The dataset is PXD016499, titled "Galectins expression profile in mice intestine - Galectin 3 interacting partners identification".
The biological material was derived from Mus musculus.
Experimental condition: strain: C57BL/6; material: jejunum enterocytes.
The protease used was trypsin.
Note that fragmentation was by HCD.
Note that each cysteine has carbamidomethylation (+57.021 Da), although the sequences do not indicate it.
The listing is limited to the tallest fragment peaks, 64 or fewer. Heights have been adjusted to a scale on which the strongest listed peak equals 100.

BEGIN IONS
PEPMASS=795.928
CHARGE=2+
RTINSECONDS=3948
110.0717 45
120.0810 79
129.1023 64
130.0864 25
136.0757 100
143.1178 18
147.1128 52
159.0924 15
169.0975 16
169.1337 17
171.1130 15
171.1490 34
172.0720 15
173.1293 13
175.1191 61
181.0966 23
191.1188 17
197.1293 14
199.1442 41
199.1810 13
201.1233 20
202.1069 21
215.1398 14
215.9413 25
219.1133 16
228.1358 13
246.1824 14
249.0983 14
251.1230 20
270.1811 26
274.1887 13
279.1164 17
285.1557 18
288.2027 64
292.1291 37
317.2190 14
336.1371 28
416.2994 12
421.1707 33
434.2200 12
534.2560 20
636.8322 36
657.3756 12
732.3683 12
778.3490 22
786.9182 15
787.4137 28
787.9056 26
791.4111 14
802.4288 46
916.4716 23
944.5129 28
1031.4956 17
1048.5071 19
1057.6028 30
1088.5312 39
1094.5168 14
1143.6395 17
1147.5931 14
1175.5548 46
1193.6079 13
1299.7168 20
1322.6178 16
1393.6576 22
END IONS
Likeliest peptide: YQELINDIAKDIR 99%
PTMs: none | Elemental formula: C70H115N19O23 | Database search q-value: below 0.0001 | Protein: Ras GTPase-activating-like protein IQGAP1 (Iqgap1, Q9JKF1) | Protein positions: 1478-1490 | Protein's organism: Mus musculus | Measured neutral mass: 1589.841 Da
Fragment assignments: immonium Y = 136.08, y1 = 175.12, y2 = 288.20, b2 = 292.13, b3 = 421.17, b4 = 534.26, parent-18(2+) = 786.92, parent-17(2+) = 787.41, y8 = 944.51, y9 = 1057.60, y11 = 1299.72